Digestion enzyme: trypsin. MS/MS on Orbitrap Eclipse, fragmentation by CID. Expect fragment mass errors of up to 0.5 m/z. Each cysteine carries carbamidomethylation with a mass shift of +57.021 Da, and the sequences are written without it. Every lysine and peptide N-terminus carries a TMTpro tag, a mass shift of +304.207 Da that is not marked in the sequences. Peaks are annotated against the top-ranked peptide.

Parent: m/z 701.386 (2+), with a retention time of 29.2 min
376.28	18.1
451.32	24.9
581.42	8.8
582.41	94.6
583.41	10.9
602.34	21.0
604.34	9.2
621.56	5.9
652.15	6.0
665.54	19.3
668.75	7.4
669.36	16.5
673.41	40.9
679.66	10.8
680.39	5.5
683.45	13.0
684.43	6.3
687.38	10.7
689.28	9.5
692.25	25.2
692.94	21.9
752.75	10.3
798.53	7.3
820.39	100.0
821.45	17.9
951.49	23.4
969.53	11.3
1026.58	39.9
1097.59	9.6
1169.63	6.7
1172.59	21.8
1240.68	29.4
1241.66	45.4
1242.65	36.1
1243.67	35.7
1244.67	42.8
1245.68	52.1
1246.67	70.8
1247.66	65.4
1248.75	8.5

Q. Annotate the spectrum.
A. {"b1": 376.28, "y1": 451.32, "y2": 582.41, "y2 13C": 583.41, "b4": 604.34, "y3-17": 680.39, "b5-18": 687.38, "p-18^2": 692.25, "y4": 798.53, "b6": 820.39, "b6 13C": 821.45, "b7": 951.49, "y6": 969.53, "y7": 1026.58}

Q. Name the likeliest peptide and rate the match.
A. AGGNTDMK
Certainty: 0.98

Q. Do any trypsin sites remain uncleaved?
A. Zero missed sites.

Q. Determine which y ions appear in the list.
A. y1, y2, y4, y6 and y7.

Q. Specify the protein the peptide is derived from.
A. Leiomodin-1 (LMOD1, P29536), residues 242 to 249.